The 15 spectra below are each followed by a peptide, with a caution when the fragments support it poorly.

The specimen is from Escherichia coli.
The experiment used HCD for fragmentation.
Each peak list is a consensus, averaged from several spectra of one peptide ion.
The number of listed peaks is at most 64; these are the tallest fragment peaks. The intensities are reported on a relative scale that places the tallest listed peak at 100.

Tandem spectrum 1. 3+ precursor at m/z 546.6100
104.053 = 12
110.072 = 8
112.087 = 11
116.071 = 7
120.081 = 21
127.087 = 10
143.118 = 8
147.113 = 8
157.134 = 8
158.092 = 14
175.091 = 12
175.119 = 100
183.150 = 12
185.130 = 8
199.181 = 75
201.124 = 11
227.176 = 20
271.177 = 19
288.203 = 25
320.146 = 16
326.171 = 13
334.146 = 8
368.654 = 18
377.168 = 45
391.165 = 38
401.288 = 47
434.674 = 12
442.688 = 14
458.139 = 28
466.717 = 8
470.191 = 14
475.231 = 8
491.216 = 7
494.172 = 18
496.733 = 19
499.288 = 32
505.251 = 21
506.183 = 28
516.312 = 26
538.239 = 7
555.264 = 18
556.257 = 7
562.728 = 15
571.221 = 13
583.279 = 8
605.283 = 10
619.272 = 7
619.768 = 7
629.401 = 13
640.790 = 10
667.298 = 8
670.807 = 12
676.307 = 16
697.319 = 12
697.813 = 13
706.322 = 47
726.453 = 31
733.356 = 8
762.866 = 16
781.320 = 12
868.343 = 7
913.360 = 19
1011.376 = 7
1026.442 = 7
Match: LIAMAENMPIDILR with a potassium ion in place of a proton (+37.956 Da) (unlocalised), probability 0.99
Ion assignments: 104.053 [imm M], 112.087 [imm R-NH3], 157.134 [int. IA-CO], 158.092 [y1-NH3], 175.119 [y1], 185.130 [int. IA], 199.181 [a2], 227.176 [b2], 271.177 [y2-NH3], 288.203 [y2], 326.171 [int. PID], 401.288 [y3], 499.288 [y4-NH3], 516.312 [y4], 605.283 [y10 2+], 629.401 [y5], 667.298 [b6], 670.807 [y11 2+], 697.319 [y12-H2O 2+], 697.813 [y12-NH3 2+], 706.322 [y12 2+], 726.453 [y6], 762.866 [y13 2+], 781.320 [b7]

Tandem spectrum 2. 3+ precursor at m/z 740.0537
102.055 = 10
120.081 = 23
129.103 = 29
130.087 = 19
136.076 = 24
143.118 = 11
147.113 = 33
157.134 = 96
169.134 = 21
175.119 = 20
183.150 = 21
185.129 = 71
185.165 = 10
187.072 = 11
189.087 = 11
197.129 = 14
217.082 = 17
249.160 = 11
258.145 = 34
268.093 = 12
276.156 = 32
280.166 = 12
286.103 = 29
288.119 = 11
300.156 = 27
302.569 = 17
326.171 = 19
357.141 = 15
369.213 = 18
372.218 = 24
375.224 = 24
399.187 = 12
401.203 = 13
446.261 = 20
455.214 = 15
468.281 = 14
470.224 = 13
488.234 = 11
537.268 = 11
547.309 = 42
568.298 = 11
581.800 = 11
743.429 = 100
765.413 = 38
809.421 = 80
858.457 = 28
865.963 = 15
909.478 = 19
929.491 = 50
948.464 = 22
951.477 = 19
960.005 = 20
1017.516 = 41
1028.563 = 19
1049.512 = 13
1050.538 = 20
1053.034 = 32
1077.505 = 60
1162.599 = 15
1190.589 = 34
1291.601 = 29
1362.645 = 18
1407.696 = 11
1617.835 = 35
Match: IADTSLPLDELVADPVTAVEK and a sodium ion in place of a proton (+21.982 Da), position not fixed by the fragments, probability 0.99
Ion assignments: 102.055 [imm E], 129.103 [y1-H2O], 130.087 [y1-NH3], 147.113 [y1], 157.134 [a2], 169.134 [int. PV-CO], 185.129 [b2], 187.072 [int. AD], 189.087 [int. TS], 197.129 [int. PV], 217.082 [int. DT], 258.145 [y2-H2O], 276.156 [y2], 288.119 [int. ADT], 300.156 [b3], 369.213 [int. PVTA], 372.218 [y7 2+], 375.224 [y3], 401.203 [b4], 446.261 [y4], 468.281 [int. PVTAV], 470.224 [b5-H2O], 488.234 [b5], 547.309 [y5], 743.429 [y7], 809.421 [y15 2+], 858.457 [y8], 865.963 [y16 2+], 909.478 [y17 2+], 929.491 [y9], 948.464 [b9], 960.005 [y18 2+], 1017.516 [y19 2+], 1028.563 [y10], 1049.512 [a10], 1053.034 [y20 2+], 1077.505 [b10], 1162.599 [a11], 1190.589 [b11], 1407.696 [y13], 1617.835 [y15]

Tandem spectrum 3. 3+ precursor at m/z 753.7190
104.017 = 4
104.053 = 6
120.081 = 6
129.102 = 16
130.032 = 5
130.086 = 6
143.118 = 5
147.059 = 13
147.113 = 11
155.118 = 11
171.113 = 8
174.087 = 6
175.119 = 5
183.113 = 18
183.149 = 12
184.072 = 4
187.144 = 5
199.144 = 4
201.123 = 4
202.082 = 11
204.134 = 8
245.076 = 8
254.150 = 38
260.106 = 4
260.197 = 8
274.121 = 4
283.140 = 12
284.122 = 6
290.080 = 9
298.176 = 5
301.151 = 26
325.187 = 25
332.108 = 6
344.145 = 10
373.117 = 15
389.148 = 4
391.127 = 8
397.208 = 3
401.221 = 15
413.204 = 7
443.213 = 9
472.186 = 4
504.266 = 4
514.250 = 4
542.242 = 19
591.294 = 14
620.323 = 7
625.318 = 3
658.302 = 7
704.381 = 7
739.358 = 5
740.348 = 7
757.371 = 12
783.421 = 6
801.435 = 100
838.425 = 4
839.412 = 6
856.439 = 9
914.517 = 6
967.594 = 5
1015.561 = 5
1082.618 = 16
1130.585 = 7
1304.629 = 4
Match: NSVIDEVVVC(+71.04)DTIPLSDEIK, probability 0.99
Elemental formula: C97H163N23O36S; Calculated monoisotopic mass: 2258.1352 Da; Matched intensity: 70%; Order taken from the database: N1-S2, I4-E6, D17-E18
Ion assignments: 129.102 [y1-H2O], 130.086 [y1-NH3], 147.113 [y1], 174.087 [a2], 183.113 [int. LS-H2O], 184.072 [b2-H2O], 199.144 [int. VV], 201.123 [int. LS], 202.082 [b2], 245.076 [int. DE], 260.197 [y2], 274.121 [int. VC(+71.04)], 283.140 [b3-H2O], 284.122 [b3-NH3], 290.080 [int. C(+71.04)D], 298.176 [int. PLS], 301.151 [b3], 332.108 [int. SDE], 344.145 [int. DEV], 373.117 [int. C(+71.04)DT-H2O], 389.148 [int. VC(+71.04)D], 391.127 [int. C(+71.04)DT], 397.208 [b4-NH3], 401.221 [y7 2+], 413.204 [int. PLSD], 443.213 [int. DEVV], 504.266 [y4], 542.242 [int. PLSDE], 591.294 [y5], 658.302 [b6], 704.381 [y6], 739.358 [b7-H2O], 740.348 [b7-NH3], 757.371 [b7], 783.421 [y7-H2O], 801.435 [y7], 838.425 [b8-H2O], 839.412 [b8-NH3], 856.439 [b8], 914.517 [y8], 1015.561 [y9], 1130.585 [y10], 1304.629 [y11]

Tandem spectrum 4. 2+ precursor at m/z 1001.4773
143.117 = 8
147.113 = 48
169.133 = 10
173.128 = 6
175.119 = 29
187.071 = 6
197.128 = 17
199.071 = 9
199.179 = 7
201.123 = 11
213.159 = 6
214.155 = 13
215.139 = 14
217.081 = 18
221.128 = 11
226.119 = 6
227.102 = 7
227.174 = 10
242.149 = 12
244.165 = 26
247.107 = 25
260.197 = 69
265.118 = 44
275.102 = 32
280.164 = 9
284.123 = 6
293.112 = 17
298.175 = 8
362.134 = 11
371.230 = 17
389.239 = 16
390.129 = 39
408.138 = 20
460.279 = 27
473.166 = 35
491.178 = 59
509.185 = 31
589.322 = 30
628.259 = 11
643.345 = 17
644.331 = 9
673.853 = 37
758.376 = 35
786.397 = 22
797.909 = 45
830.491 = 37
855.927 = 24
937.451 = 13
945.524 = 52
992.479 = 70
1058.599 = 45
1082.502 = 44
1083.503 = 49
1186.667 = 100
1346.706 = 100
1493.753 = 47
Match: EYDTFC(+57.02)GAIDKIEAELK, probability 0.90; EYDTFC(+57.02)GAIDKLEAELK, probability 0.10
Elemental formula: C88H136N20O31S; Calculated monoisotopic mass: 2000.9401 Da; Matched intensity: 67%; Order taken from the database: E1-Y2, G7-A8, K11-I12
Ion assignments (first sequence): 147.113 [y1], 199.071 [int. DT-H2O], 217.081 [int. DT], 242.149 [int. GAI], 260.197 [y2], 265.118 [a2], 275.102 [b2-H2O], 293.112 [b2], 371.230 [y3-H2O], 389.239 [y3], 390.129 [b3-H2O], 408.138 [b3], 460.279 [y4], 491.178 [b4-H2O], 509.185 [b4], 589.322 [y5], 673.853 [y12 2+], 797.909 [y14 2+], 830.491 [y7], 945.524 [y8], 992.479 [p-H2O 2+], 1058.599 [y9], 1186.667 [y11], 1346.706 [y12], 1493.753 [y13]

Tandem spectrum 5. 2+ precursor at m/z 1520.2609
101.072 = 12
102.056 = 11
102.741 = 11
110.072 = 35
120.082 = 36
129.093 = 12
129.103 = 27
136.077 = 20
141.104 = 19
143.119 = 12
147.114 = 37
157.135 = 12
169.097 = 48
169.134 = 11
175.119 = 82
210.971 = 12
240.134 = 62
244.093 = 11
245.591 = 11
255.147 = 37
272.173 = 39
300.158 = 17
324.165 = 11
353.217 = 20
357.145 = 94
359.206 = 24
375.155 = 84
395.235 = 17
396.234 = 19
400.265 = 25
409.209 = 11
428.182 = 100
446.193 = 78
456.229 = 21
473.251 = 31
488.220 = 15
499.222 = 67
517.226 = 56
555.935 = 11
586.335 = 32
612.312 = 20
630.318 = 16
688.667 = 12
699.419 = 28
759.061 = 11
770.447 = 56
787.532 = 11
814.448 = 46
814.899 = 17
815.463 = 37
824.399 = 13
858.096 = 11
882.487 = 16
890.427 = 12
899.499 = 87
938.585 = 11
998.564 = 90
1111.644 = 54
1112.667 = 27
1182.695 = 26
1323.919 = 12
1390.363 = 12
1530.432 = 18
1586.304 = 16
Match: VC(+57.02)YNGEWYNTRFVPAALVEAILNSPR, probability 0.90
Elemental formula: C138H207N37O39S; Calculated monoisotopic mass: 3038.5073 Da; Matched intensity: 40%; Order taken from the database: V1-A15
Ion assignments: 102.056 [imm E], 120.082 [imm F], 136.077 [imm Y], 175.119 [y1], 240.134 [int. PAA], 255.147 [y2-NH3], 272.173 [y2], 300.158 [int. VEA], 353.217 [int. PAAL], 359.206 [y3], 456.229 [y4-NH3], 473.251 [y4], 586.335 [y5], 699.419 [y6], 770.447 [y7], 882.487 [y8-NH3], 899.499 [y8], 998.564 [y9], 1111.644 [y10], 1182.695 [y11]

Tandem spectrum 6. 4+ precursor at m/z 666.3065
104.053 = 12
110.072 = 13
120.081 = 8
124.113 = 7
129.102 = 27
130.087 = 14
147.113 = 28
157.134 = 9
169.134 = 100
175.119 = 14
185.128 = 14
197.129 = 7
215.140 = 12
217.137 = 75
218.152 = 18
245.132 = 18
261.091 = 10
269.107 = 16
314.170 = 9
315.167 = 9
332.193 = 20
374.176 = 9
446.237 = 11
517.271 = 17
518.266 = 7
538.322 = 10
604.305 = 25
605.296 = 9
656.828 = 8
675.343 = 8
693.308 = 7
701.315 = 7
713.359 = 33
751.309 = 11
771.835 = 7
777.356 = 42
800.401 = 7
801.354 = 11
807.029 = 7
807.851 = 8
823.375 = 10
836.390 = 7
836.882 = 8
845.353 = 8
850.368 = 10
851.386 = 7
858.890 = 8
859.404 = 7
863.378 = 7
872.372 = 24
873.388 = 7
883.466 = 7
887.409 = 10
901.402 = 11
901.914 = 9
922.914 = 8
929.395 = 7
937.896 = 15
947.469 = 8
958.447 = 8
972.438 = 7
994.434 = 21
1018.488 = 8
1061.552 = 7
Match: LMEIAQQQHAQQQTAGADASANNAK and a potassium ion in place of a proton (+37.956 Da), position not fixed by the fragments, probability 0.90
Ion assignments: 104.053 [imm M], 110.072 [imm H], 129.102 [y1-H2O], 130.087 [y1-NH3], 147.113 [y1], 217.137 [a2], 218.152 [y2], 245.132 [b2], 314.170 [int. EIA], 315.167 [y3-NH3], 332.193 [y3], 374.176 [b3], 446.237 [y4], 517.271 [y5], 518.266 [y5 isotope], 604.305 [y6], 675.343 [y7], 994.434 [b18 2+]

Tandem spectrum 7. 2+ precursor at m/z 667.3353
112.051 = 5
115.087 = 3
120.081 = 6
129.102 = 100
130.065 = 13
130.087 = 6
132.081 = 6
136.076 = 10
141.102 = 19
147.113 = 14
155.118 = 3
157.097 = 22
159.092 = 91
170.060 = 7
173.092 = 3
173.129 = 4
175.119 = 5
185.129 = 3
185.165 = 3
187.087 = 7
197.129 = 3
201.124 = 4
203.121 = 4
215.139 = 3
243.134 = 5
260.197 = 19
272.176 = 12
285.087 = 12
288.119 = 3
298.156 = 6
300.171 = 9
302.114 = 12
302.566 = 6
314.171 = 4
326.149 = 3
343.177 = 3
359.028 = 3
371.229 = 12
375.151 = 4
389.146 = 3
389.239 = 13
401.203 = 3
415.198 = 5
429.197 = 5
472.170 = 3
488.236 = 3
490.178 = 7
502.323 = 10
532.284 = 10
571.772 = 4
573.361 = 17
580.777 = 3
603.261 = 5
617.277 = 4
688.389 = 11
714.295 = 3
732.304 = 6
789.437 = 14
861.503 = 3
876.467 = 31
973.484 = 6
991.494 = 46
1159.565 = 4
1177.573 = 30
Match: (+43.01)-IWDSTDALELK, probability 0.99
Elemental formula: C59H92N14O21; Calculated monoisotopic mass: 1332.6561 Da; Matched intensity: 70%; Order taken from the database: none
Ion assignments: 129.102 [a1], 130.087 [y1-NH3], 147.113 [y1], 157.097 [b1], 159.092 [imm W], 185.129 [int. AL], 215.139 [int. LE-CO], 243.134 [int. LE], 260.197 [y2], 288.119 [int. TDA], 302.114 [int. WD], 314.171 [int. ALE], 343.177 [b2], 371.229 [y3-H2O], 375.151 [int. STDA], 389.146 [int. WDS], 389.239 [y3], 401.203 [int. TDAL], 429.197 [int. DALE], 502.323 [y4], 573.361 [y5], 580.777 [y10-NH3 2+], 688.389 [y6], 789.437 [y7], 876.467 [y8], 973.484 [y9-H2O], 991.494 [y9], 1159.565 [y10-H2O], 1177.573 [y10]

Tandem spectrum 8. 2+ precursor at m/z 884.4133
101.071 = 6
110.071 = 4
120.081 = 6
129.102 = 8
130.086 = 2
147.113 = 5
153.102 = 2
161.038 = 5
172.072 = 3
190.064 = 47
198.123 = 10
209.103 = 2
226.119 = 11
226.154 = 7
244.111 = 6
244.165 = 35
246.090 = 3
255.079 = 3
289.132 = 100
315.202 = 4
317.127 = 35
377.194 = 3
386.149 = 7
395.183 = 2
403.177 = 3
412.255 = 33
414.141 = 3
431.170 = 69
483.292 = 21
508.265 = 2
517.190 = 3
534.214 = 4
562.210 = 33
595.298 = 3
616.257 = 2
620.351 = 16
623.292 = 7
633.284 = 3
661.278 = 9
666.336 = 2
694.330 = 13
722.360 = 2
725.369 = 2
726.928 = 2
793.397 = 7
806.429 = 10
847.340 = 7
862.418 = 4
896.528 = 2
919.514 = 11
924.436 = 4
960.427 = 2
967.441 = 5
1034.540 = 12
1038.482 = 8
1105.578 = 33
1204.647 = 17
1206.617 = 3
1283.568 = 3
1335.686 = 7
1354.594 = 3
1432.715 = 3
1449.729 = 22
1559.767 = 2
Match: C(+58.01)VNMVADLW(+58.01)HAPAPK, probability 0.90
Elemental formula: C78H118N20O23S2; Calculated monoisotopic mass: 1766.8120 Da; Matched intensity: 19%; Order taken from the database: C1-W9
Ion assignments: 110.071 [imm H], 129.102 [y1-H2O], 130.086 [y1-NH3], 147.113 [y1], 226.154 [y2-H2O], 244.165 [y2], 315.202 [y3], 412.255 [y4], 483.292 [y5], 620.351 [y6]

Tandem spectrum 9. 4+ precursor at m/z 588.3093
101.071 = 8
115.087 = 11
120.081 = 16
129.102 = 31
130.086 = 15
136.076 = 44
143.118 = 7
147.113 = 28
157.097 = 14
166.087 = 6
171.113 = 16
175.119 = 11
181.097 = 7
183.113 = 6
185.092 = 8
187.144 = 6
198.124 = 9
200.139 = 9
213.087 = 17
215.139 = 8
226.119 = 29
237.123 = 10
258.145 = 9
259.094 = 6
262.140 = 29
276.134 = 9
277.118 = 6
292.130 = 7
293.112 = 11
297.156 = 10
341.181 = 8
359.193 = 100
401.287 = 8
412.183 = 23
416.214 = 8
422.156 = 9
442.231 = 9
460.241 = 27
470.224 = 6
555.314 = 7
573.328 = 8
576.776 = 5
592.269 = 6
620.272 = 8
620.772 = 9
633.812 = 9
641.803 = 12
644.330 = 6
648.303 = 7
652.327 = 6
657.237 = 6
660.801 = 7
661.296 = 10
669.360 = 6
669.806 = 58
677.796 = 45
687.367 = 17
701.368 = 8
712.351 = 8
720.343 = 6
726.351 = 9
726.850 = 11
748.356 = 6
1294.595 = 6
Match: VGTYEELIPQADLVINLTPDK with a sodium ion in place of a proton (+21.982 Da); the site is not settled, probability 0.90
Ion assignments: 101.071 [imm Q], 129.102 [a2], 130.086 [y1-NH3], 136.076 [imm Y], 147.113 [y1], 157.097 [b2], 258.145 [b3], 262.140 [y2], 297.156 [int. PQA], 341.181 [y3-H2O], 359.193 [y3], 412.183 [int. PQAD], 442.231 [y4-H2O], 460.241 [y4], 555.314 [y5-H2O], 573.328 [y5], 669.360 [y6-H2O], 687.367 [y6]

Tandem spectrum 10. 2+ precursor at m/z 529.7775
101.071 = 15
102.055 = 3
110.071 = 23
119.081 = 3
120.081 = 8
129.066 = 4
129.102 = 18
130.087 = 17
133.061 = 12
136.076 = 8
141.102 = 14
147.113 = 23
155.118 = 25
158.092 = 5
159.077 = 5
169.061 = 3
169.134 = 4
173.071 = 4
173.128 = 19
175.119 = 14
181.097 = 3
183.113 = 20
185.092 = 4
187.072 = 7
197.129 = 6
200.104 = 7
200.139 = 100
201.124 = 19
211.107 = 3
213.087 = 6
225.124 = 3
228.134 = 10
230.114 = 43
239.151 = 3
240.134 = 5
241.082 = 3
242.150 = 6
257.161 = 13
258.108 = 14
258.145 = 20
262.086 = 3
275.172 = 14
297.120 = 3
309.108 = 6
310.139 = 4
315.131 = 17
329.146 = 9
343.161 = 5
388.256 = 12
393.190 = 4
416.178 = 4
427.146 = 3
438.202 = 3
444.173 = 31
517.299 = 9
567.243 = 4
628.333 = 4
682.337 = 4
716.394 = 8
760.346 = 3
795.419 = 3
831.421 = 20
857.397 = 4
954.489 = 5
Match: NIDAQEIQK, probability 0.99
Elemental formula: C44H75N13O17; Calculated monoisotopic mass: 1057.5404 Da; Matched intensity: 50%; Order taken from the database: N1-I2, A4-Q5
Ion assignments: 101.071 [imm Q], 102.055 [imm E], 129.102 [y1-H2O], 130.087 [y1-NH3], 147.113 [y1], 200.139 [a2], 211.107 [b2-NH3], 228.134 [b2], 257.161 [y2-H2O], 258.145 [y2-NH3], 275.172 [y2], 315.131 [int. DAQ], 329.146 [int. AQE], 343.161 [b3], 388.256 [y3], 444.173 [int. DAQE], 517.299 [y4], 628.333 [y5-NH3], 716.394 [y6], 831.421 [y7]

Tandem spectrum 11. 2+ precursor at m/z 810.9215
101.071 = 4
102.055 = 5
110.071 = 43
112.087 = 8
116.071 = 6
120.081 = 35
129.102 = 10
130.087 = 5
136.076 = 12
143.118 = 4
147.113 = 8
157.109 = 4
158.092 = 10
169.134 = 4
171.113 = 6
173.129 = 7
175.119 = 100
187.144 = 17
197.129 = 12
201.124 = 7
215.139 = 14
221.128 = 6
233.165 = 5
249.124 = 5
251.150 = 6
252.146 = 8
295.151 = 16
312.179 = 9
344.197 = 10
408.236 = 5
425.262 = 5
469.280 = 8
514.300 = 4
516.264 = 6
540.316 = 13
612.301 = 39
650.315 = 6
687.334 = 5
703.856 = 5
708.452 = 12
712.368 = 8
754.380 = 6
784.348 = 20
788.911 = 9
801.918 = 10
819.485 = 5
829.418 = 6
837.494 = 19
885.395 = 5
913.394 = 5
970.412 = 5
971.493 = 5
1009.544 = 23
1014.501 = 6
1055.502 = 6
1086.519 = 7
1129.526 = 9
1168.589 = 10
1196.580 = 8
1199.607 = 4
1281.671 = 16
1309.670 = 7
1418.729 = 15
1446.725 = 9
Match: ITFIDGDEGILLHR and a sodium ion in place of a proton (+21.982 Da), position not fixed by the fragments, probability 0.99
Ion assignments: 102.055 [imm E], 110.071 [imm H], 112.087 [imm R-NH3], 120.081 [imm F], 143.118 [int. GI-CO], 157.109 [y1-H2O], 158.092 [y1-NH3], 171.113 [int. GI], 175.119 [y1], 187.144 [a2], 197.129 [b2-H2O], 215.139 [b2], 221.128 [int. TF-CO], 249.124 [int. TF], 251.150 [int. LH], 295.151 [y2-NH3], 312.179 [y2], 344.197 [b3-H2O], 408.236 [y3-NH3], 425.262 [y3], 612.301 [b5], 703.856 [y12 2+], 708.452 [y6], 754.380 [y13 2+], 784.348 [b7], 801.918 [p-H2O 2+], 819.485 [y7-H2O], 837.494 [y7], 885.395 [a8], 913.394 [b8], 970.412 [b9], 1009.544 [y9], 1129.526 [y10-NH3], 1168.589 [a11], 1196.580 [b11], 1281.671 [a12], 1309.670 [b12], 1418.729 [a13], 1446.725 [b13]

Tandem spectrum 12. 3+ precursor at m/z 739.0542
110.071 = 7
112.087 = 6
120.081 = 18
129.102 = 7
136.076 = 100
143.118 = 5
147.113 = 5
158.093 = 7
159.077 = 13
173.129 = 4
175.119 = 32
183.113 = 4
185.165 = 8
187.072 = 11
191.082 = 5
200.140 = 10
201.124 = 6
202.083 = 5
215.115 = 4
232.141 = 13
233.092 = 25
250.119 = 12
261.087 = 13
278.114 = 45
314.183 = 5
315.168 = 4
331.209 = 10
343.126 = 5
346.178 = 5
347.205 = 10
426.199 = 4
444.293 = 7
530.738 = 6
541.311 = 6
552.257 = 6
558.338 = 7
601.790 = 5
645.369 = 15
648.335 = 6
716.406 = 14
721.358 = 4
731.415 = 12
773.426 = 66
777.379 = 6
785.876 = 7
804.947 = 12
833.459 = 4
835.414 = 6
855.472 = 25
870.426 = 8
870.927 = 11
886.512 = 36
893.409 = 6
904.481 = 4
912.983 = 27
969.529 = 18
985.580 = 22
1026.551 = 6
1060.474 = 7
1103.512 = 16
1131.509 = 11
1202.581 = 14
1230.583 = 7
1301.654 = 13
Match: YNIDTFGLNAVVIGASNIVGR, carrying a sodium ion in place of a proton (+21.982 Da) at an undetermined site, probability 0.99
Ion assignments: 112.087 [imm R-NH3], 120.081 [imm F], 136.076 [imm Y], 158.093 [y1-NH3], 159.077 [int. AS], 175.119 [y1], 202.083 [int. SN], 215.115 [y2-NH3], 232.141 [y2], 250.119 [a2], 261.087 [b2-NH3], 278.114 [b2], 314.183 [y3-NH3], 315.168 [int. SNI], 331.209 [y3], 444.293 [y4], 541.311 [y5-NH3], 558.338 [y5], 645.369 [y6], 716.406 [y7], 773.426 [y8], 886.512 [y9], 912.983 [y18 2+], 969.529 [y19 2+], 985.580 [y10], 1026.551 [y20 2+], 1060.474 [b9], 1103.512 [a10], 1131.509 [b10], 1202.581 [a11], 1230.583 [b11]

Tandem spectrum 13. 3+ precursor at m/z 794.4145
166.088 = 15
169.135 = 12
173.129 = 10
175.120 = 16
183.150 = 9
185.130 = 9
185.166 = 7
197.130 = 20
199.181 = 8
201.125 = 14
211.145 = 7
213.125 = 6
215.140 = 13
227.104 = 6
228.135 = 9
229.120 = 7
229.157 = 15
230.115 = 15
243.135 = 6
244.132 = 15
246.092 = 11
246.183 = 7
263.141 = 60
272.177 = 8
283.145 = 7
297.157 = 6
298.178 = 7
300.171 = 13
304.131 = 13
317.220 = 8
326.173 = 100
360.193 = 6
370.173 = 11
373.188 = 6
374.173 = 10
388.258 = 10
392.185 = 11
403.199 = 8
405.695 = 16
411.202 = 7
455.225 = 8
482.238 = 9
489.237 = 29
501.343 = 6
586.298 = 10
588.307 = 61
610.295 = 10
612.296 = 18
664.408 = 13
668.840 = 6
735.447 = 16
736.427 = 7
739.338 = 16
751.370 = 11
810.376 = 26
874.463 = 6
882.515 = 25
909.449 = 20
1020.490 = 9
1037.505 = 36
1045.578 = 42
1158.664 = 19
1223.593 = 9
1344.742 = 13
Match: PAQNAQEAVQWLYFAYLAAVK, probability 0.80; PAQNAQEAVQWIYFAYLAAVK, probability 0.20
Ion assignments (first sequence): 229.157 [y2-NH3], 246.183 [y2], 297.157 [b3], 317.220 [y3], 388.258 [y4], 411.202 [b4], 482.238 [b5], 501.343 [y5], 610.295 [b6], 664.408 [y6], 735.447 [y7], 739.338 [b7], 810.376 [b8], 882.515 [y8], 909.449 [b9], 1020.490 [b10-NH3], 1037.505 [b10], 1045.578 [y9], 1158.664 [y10], 1223.593 [b11], 1344.742 [y11]

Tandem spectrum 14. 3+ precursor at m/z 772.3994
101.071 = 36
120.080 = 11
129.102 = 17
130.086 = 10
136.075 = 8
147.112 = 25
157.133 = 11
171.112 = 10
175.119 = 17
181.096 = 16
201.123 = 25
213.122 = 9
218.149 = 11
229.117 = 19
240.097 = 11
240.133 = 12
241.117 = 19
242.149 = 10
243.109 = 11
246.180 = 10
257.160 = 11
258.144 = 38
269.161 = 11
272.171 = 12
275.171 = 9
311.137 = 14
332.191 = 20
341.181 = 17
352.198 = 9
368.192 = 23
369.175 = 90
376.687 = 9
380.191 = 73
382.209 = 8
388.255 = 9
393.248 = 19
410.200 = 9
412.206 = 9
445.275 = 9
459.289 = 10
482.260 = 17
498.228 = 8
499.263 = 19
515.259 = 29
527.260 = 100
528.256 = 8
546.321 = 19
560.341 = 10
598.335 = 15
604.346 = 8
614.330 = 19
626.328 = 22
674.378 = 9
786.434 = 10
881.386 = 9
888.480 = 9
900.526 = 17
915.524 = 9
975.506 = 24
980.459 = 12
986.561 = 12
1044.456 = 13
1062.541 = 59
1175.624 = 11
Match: Q(+0.98)QAVNQTATSDALANQLTALQK, probability 0.55; QQAVNQ(+0.98)TATSDALANQLTALQK, probability 0.20; QQAVN(+0.98)QTATSDALANQLTALQK, probability 0.10; QQ(+0.98)AVNQTATSDALANQLTALQK, probability 0.05
Too few site-determining ions to place the modification firmly.
Ion assignments (first sequence): 101.071 [imm Q], 129.102 [y1-H2O], 130.086 [y1-NH3], 147.112 [y1], 240.097 [b2-H2O], 257.160 [y2-H2O], 258.144 [y2-NH3], 275.171 [y2], 311.137 [b3-H2O], 388.255 [y3], 410.200 [b4-H2O], 459.289 [y4], 560.341 [y5], 915.524 [y8], 986.561 [y9]

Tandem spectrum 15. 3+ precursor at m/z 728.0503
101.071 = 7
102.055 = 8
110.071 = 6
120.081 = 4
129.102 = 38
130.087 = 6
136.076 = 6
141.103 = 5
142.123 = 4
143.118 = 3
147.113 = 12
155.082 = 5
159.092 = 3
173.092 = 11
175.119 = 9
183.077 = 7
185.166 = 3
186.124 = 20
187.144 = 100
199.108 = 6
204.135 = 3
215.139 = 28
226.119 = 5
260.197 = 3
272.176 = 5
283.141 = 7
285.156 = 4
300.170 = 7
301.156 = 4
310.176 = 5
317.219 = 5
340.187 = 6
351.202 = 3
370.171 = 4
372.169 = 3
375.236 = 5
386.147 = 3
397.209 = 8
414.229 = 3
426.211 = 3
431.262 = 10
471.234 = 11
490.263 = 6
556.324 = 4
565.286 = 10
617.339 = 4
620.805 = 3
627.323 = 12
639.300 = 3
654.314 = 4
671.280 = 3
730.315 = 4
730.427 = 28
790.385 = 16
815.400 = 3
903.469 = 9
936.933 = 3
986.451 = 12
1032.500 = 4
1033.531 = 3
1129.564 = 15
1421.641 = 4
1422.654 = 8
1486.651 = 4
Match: LRQAVREAEPEIYHDVTR, probability 0.90
Elemental formula: C94H152N30O30; Calculated monoisotopic mass: 2181.1291 Da; Matched intensity: 20%; Order taken from the database: L1-E9, P10-E11, V16-T17
Ion assignments: 101.071 [imm Q], 102.055 [imm E], 110.071 [imm H], 136.076 [imm Y], 175.119 [y1], 375.236 [y3], 490.263 [y4], 565.286 [y9 2+], 620.805 [y10-H2O 2+], 627.323 [y5], 790.385 [y6], 903.469 [y7], 1129.564 [y9]